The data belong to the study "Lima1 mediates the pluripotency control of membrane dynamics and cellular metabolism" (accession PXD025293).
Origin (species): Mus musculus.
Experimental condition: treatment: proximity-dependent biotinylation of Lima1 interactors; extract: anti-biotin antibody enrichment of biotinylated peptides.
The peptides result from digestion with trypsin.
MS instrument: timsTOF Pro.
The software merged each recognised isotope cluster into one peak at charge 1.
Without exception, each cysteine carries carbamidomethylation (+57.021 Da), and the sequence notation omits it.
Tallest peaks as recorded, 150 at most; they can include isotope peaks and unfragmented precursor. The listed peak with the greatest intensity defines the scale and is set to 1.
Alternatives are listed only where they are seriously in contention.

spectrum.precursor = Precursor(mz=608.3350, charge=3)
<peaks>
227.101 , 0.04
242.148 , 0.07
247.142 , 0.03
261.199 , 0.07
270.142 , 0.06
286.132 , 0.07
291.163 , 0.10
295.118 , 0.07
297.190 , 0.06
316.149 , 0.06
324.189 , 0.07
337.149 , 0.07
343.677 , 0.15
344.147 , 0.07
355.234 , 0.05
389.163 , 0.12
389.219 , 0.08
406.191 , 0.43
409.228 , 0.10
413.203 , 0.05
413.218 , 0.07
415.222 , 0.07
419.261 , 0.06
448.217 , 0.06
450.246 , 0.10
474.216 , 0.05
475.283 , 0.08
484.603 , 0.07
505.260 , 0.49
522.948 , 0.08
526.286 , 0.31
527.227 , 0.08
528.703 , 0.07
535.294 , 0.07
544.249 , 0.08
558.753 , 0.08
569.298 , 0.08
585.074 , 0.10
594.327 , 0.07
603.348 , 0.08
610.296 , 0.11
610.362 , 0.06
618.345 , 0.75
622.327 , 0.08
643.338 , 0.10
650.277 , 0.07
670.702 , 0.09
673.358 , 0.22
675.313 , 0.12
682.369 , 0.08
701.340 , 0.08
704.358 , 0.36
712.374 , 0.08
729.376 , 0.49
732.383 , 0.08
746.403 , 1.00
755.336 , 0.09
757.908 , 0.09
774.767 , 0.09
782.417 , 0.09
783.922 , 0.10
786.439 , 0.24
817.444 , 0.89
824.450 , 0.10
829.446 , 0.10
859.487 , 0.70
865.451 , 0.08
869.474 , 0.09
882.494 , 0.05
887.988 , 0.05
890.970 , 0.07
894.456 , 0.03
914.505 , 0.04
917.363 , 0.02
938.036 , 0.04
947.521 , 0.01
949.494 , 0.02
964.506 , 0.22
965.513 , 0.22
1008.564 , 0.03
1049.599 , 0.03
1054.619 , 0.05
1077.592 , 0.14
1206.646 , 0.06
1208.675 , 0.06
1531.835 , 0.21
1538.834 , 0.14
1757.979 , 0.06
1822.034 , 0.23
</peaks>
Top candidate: YKPVTDLFLQLVDSGK, probability 99%
Calculated mass: 1821.9877 Da | Precursor mass error: -2.5 ppm | Explained intensity: 61% | Backbone bonds with an ion: 10 of 15 | Measured neutral mass: 1821.983 Da | Specificity: one end was not made by the enzyme
Peak labels: internal-LQ (242.148) | y3 (291.163) | internal-VTD (316.149) | b6-H2O²⁺ (343.677) | internal-LQL (355.234) | y4-NH3 (389.163) | b3 (389.219) | y4 (406.191) | b7²⁺ (409.228) | internal-PVTD (413.203) | y5 (505.260) | internal-PVTDL (526.286) | b10-H2O²⁺ (594.327) | y6 (618.345) | internal-PVTDLF (673.358) | b6 (704.358) | y7-NH3 (729.376) | y7 (746.403) | b13-H2O²⁺ (757.908) | b7 (817.444) | y8 (859.487) | b8 (964.506) | b8 M+1 (965.513) | a9 (1049.599) | b9 (1077.592) | y14 (1531.835)